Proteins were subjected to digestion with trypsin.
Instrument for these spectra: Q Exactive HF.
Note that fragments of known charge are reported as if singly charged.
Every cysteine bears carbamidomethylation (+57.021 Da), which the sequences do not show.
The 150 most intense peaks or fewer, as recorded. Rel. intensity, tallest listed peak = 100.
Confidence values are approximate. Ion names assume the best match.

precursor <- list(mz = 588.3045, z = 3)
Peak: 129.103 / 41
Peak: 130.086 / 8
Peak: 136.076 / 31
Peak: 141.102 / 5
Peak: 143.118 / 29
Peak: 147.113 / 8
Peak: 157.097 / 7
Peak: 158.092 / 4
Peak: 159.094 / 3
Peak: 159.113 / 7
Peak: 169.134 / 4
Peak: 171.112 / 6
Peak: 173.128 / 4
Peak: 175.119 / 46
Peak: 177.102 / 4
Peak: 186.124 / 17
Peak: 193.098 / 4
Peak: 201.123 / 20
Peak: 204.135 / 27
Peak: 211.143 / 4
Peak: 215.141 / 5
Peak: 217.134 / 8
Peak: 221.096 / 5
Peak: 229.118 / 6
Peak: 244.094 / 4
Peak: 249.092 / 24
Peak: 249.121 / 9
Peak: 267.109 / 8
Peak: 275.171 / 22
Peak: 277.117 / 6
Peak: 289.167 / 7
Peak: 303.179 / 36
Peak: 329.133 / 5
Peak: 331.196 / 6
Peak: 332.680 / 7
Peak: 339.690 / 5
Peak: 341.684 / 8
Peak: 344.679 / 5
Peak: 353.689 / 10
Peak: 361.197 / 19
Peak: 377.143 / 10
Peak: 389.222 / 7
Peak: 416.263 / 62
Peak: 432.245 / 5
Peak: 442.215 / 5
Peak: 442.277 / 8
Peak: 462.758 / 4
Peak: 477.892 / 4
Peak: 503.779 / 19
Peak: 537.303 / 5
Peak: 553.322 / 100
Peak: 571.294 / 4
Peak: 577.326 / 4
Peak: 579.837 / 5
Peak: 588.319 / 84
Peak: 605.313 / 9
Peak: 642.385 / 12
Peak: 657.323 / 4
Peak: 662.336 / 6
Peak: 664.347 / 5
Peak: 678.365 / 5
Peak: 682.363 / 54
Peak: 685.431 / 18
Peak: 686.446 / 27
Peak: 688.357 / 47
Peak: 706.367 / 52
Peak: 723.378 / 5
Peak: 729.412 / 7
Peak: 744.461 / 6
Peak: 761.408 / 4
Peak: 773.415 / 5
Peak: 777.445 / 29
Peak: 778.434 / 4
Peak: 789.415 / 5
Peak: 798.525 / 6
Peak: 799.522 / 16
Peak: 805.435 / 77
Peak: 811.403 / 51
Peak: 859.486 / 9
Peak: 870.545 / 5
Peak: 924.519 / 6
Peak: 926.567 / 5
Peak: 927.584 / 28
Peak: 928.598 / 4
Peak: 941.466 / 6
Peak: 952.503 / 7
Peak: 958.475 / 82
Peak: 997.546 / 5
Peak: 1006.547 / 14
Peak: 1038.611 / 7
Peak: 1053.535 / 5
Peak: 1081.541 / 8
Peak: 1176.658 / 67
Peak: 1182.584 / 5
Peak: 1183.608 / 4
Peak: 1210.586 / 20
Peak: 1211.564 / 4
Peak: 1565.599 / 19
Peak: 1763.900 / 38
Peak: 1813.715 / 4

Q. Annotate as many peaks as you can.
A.
158.092,y(1)-NH3
173.128,int. TV-CO
175.119,y(1)
177.102,a(2)
201.123,int. TV
249.121,int. FT
267.109,int. EH
277.117,int. FE
303.179,y(2)
332.680,y(5)-H2O 2+
341.684,y(5) 2+
344.679,b(6)-H2O 2+
353.689,b(6) 2+
361.197,b(3)
416.263,y(3)
553.322,y(4)
571.294,y(9)-NH3 2+
577.326,a(5)
605.313,b(5)
664.347,y(5)-H2O
682.363,y(5)
688.357,b(6)-H2O
706.367,b(6)
777.445,a(7)
805.435,b(7)
811.403,y(6)
952.503,b(8)
958.475,y(7)
1081.541,b(9)
1210.586,b(10)

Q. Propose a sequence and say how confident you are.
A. FGRPFTVFEEHIQR (prob. 99%)

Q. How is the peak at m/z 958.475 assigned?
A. m/z 958.475 corresponds to y(7), i.e. the last 7 residues (FEEHIQR), charge 1+.

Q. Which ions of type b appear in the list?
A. b3, b5, b6, b7, b8, b9 and b10.

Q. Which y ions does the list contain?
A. y1, y2, y3, y4, y5, y6 and y7.

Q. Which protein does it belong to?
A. K Homology domain-containing protein (VDGE_01251, A0A444RRB3), residues 270 to 283 (other genes whose proteins hold it: 1).